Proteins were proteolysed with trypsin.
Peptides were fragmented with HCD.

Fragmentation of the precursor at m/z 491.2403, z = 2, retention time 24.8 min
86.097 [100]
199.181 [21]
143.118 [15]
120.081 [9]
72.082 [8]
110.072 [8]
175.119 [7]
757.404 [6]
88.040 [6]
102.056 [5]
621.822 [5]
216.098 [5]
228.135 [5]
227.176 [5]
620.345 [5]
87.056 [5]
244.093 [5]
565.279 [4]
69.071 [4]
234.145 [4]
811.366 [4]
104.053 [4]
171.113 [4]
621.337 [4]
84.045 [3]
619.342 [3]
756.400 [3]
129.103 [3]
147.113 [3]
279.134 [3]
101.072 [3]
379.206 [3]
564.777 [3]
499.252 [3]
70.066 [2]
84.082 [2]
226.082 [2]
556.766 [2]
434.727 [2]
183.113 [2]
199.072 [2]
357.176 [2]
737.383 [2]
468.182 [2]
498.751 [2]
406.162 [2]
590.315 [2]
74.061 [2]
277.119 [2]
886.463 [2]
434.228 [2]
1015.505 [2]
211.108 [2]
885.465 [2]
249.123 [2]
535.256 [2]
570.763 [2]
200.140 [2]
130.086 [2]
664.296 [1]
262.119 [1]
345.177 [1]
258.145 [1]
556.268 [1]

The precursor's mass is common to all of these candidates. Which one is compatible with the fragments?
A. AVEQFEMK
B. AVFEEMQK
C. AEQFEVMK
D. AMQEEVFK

B, which is AVFEEMQK.

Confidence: firm, 98%
Ion assignments: 143.12 a2, 120.08 imm(F), 72.08 imm(V), 102.06 imm(E), 811.37 y6, 104.05 imm(M), 171.11 b2, 84.05 imm(E-H2O), 129.10 y1-H2O, 147.11 y1, 101.07 imm(Q), 84.08 imm(K-NH3), 535.26 y4, 130.09 y1-NH3, 664.30 y5, 258.15 y2-NH3